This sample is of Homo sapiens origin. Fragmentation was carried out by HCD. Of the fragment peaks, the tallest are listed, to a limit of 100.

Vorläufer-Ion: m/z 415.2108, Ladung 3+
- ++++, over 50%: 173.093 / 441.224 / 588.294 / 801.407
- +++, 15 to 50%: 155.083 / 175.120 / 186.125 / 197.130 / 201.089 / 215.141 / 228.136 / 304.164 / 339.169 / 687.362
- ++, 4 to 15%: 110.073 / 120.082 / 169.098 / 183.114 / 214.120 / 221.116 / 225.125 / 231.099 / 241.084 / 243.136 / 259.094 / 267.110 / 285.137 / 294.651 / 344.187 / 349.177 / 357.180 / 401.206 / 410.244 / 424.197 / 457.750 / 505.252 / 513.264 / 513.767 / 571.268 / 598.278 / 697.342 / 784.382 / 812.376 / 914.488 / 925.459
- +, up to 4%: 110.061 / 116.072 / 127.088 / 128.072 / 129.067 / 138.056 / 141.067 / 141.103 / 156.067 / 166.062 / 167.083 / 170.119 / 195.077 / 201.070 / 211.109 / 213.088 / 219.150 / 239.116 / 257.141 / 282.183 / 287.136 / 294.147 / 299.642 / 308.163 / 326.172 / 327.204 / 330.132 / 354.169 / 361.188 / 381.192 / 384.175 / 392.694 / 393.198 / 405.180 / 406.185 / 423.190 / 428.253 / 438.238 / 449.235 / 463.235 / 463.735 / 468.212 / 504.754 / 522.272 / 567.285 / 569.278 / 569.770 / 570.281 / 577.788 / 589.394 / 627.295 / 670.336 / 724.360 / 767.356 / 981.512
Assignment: AEELNVFHER (99%)
Mods: none
Molecular formula: C54H82N16O18
Theoretical neutral mass: 1242.5993 Da
Error: +9.0 ppm
Bond coverage: 8 of 9
Protein: Guanine deaminase (GDA, Q9Y2T3)
Protein's organism: Homo sapiens
Fragment annotation:
* 175.120 = y1
* 304.164 = y2
* 441.224 = y3
* 221.116 = y3²⁺
* 588.294 = y4
* 294.651 = y4²⁺
* 687.362 = y5
* 344.187 = y5²⁺
* 801.407 = y6
* 401.206 = y6²⁺
* 914.488 = y7
* 457.750 = y7²⁺
* 522.272 = y8²⁺
* 201.089 = b2
* 330.132 = b3
* 287.136 = y2-NH3
* 424.197 = y3-NH3
* 570.281 = y4-H2O
* 571.268 = y4-NH3
* 670.336 = y5-NH3
* 784.382 = y6-NH3
* 392.694 = y6-NH3²⁺
* 449.235 = y7-NH3²⁺
* 513.264 = y8-H2O²⁺
* 577.788 = y9-H2O²⁺
* 173.093 = a2
* 186.125 = int(NV-CO)
* 214.120 = int(NV)
* 215.141 = int(EL-CO)
* 225.125 = int(EL-H2O)
* 228.136 = int(LN)
* 231.099 = int(EE-CO)
* 239.116 = int(HE-CO)
* 241.084 = int(EE-H2O)
* 243.136 = int(EL)
* 257.141 = int(FH-CO)
* 259.094 = int(EE)
* 267.110 = int(HE)
* 285.137 = int(FH)
* 327.204 = int(LNV)
* 339.169 = int(ELN-H2O)
* 357.180 = int(ELN)
* 361.188 = int(NVF)
* 110.073 = H immonium
* 120.082 = F immonium
* 513.767 = y8-H2O²⁺ M+1